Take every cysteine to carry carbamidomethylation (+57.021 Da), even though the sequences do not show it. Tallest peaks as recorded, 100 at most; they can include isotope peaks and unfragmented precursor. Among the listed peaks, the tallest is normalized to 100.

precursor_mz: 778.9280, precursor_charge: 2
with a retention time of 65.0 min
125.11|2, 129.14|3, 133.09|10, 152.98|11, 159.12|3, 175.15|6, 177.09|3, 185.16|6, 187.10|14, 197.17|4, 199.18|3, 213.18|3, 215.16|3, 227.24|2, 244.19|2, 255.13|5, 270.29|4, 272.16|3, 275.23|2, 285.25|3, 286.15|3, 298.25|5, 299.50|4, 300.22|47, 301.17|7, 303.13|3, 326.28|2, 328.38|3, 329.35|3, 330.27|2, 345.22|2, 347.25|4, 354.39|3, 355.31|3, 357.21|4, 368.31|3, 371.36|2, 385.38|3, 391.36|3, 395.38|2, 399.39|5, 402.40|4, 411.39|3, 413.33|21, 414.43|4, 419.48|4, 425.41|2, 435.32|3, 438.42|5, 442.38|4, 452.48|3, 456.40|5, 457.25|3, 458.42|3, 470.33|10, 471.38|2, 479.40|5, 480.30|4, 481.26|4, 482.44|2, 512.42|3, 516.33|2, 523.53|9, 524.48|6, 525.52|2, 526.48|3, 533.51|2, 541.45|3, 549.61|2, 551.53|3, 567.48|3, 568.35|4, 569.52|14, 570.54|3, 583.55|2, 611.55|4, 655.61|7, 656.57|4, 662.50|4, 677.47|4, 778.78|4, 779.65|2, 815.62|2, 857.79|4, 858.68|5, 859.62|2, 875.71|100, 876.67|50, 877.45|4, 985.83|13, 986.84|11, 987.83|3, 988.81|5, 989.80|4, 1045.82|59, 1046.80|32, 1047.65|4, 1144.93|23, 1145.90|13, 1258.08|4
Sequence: DALLVGIPTGSNPFR [98%]
Modifications: none
Theoretical neutral mass: 1555.8358 Da
Cleavages seen: 10 of 14
What each peak is:
mz,ion
175.15,y1
187.10,b2
300.22,b3
385.38,a4
395.38,b4-H2O
402.40,y3-NH3
413.33,b4
414.43,b4 13C
419.48,y3
512.42,b5
523.53,y10++
533.51,y4
541.45,a6
551.53,b6-H2O
569.52,b6
570.54,b6 13C
677.47,y6
875.71,y8
876.67,y8 13C
988.81,y9
989.80,y9 13C
1045.82,y10
1046.80,y10 13C
1144.93,y11
1145.90,y11 13C

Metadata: Species sampled: Sus scrofa domesticus. Recorded for this sample: strain: Yorkshire; material: seminal plasma extracellular vesicles; extract: ultracentrifugation-isolated vesicles, urea lysis, FASP trypsin digest. Cleaved with trypsin. Acquisition details: instrument Orbitrap Fusion, fragmentation HCD. Expect fragment mass errors of up to 0.5 m/z.